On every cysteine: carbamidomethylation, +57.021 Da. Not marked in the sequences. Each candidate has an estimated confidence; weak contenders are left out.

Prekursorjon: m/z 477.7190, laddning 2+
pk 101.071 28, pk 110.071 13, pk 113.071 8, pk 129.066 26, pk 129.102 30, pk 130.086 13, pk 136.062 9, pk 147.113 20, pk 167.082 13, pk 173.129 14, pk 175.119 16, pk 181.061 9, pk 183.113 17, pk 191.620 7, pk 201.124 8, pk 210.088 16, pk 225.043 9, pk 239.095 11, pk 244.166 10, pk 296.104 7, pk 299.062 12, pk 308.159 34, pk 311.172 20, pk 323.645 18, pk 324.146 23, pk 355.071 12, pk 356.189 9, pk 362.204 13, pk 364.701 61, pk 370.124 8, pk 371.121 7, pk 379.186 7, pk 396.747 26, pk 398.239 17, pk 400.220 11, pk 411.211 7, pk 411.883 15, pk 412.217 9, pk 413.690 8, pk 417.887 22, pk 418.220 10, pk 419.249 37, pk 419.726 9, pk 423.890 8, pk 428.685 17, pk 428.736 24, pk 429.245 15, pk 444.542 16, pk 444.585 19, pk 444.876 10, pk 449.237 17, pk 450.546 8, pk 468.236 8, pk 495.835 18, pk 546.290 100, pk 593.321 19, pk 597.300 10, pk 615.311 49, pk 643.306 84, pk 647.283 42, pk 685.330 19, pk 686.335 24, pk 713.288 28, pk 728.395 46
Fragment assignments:
y(6): 546.290
y(8)-H3PO4^2: 364.701
y(7)-H3PO4: 615.311
y(8)-H3PO4: 728.395
y(7)-H3PO4^2: 308.159
y(1)-H2O: 129.102
a(2): 101.071
y(7): 713.288
b(2): 129.066
y(1): 147.113
b(4)-H3PO4: 311.172
y(5): 449.237
y(4): 362.204
y(1)-NH3: 130.086
y(9)-H3PO4^2: 400.220
y(2)-NH3: 201.124
y(8)^2: 413.690
Putative peptide: GALS(+79.97)PSGSAK
Match probability: 0.99
PTMs: phosphorylation on S4 | Chemical formula: C36H64N11O17P | Precursor mass error: +1.6 ppm | Observed mass: 953.423 Da | Order taken from the database: G1-A2, G7-A9

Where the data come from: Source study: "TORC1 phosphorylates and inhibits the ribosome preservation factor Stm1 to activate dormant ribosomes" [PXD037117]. Species listed for the study: Saccharomyces cerevisiae and Homo sapiens. Conditions of this sample: extract: phosphopeptides (Fe(III)-IMAC enrichment). Measured on Orbitrap Fusion Lumos.